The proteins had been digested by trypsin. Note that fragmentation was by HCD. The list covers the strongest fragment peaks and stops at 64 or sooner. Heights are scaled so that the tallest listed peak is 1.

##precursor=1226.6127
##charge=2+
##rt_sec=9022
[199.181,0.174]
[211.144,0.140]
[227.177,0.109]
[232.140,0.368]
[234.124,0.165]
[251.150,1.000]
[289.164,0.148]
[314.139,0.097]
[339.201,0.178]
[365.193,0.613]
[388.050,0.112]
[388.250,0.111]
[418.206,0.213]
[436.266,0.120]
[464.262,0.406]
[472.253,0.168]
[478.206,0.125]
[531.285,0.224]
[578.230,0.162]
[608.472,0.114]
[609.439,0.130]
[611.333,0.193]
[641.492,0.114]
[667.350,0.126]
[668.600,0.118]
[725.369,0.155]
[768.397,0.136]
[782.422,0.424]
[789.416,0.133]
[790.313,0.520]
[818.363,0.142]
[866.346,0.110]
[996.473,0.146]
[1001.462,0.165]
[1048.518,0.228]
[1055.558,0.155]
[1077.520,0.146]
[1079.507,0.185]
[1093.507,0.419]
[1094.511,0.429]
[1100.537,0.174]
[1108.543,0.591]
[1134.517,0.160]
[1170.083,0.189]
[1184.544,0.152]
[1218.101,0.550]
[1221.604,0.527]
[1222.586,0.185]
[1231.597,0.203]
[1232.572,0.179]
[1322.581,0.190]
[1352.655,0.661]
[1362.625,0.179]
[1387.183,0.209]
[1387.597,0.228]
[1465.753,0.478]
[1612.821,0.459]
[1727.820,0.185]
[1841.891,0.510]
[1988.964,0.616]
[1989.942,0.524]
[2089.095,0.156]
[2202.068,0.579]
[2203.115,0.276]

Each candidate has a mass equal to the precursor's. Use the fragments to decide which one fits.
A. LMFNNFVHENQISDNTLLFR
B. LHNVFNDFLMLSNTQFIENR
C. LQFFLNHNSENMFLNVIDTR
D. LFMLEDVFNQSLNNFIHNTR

LHNVFNDFLMLSNTQFIENR, option B. Ion matches (b and y): 2 for A, 20 for B, 1 for C and 1 for D.

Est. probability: 0.99
Fragment matches:
251.150: b(2)
289.164: y(2)
365.193: b(3)
418.206: y(3)
436.266: a(4)
464.262: b(4)
531.285: y(4)
611.333: b(5)
725.369: b(6)
1100.537: b(9)
1108.543: y(9)
1170.083: y(19)²⁺
1218.101: parent-NH3²⁺
1221.604: y(10)
1231.597: b(10)
1352.655: y(11)
1465.753: y(12)
1612.821: y(13)
1727.820: y(14)
1841.891: y(15)
1988.964: y(16)
2202.068: y(18)